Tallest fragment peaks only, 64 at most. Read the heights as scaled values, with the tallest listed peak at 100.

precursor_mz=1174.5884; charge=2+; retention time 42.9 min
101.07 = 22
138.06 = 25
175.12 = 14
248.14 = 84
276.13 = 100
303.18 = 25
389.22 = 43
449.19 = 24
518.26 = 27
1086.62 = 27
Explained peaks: {"101.07": "a1", "175.12": "y1", "248.14": "a2", "276.13": "b2", "303.18": "y3", "389.22": "b3", "518.26": "b4", "1086.62": "y12"}
Peptide call: (cam)-AFLEVNEEGSEAAASTAVVIAGR 40%
Observed mass: 2347.162 Da

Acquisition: Material from Equus caballus was analysed. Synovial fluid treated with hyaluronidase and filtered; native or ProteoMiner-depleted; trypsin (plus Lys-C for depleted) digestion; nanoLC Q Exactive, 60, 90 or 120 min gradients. Recorded for this sample: material: synovial fluid; extract: native (no depletion). Digestion enzyme: trypsin. Instrument = Q Exactive.